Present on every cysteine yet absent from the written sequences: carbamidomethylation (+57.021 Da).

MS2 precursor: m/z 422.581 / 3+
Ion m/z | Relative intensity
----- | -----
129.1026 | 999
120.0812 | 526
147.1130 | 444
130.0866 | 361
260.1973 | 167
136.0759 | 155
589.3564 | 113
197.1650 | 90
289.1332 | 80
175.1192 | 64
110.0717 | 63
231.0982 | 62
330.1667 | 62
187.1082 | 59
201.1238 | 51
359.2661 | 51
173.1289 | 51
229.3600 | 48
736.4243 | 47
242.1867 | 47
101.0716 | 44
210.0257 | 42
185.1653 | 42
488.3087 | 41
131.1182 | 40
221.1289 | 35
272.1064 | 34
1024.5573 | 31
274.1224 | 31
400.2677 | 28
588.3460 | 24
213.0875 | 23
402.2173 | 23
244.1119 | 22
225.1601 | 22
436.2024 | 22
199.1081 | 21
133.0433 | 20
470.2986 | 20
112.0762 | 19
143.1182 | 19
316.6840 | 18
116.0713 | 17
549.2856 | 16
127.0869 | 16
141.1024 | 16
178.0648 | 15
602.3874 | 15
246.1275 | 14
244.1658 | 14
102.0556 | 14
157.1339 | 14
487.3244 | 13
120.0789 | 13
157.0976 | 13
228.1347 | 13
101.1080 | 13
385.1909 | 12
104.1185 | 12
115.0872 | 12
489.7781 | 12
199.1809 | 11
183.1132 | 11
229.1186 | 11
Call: KICKFTEVLK, secure, 99%
Theoretical neutral mass: 1264.7213 Da; Matched intensity: 75%; Bond coverage: 8 of 9; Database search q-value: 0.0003; Residues whose order the peaks leave open: K1-I2
Assignments:
m/z 101.1080: a(1)+
m/z 102.0556: imm. E
m/z 120.0812: imm. F
m/z 129.1026: y(1)-H2O+
m/z 130.0866: y(1)-NH3+
m/z 133.0433: imm. C(cam)
m/z 147.1130: y(1)+
m/z 201.1238: int EV-CO
m/z 213.0875: int TE-H2O
m/z 225.1601: b(2)-NH3+
m/z 229.1186: int EV
m/z 231.0982: int TE
m/z 242.1867: b(2)+
m/z 246.1275: int IC-CO
m/z 260.1973: y(2)+
m/z 274.1224: int IC
m/z 289.1332: int CK
m/z 330.1667: int TEV
m/z 359.2661: y(3)+
m/z 385.1909: b(3)-NH3+
m/z 402.2173: b(3)+
m/z 436.2024: int CKF
m/z 470.2986: y(4)-H2O+
m/z 488.3087: y(4)+
m/z 549.2856: int ICKF
m/z 589.3564: y(5)+
m/z 736.4243: y(6)+
m/z 1024.5573: y(8)+

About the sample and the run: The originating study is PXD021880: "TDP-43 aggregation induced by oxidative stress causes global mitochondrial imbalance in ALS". Sample origin: Mus musculus. Peptides were produced with trypsin as the protease. The data come from Q Exactive HF. The software merged each recognised isotope cluster into one peak at charge 1.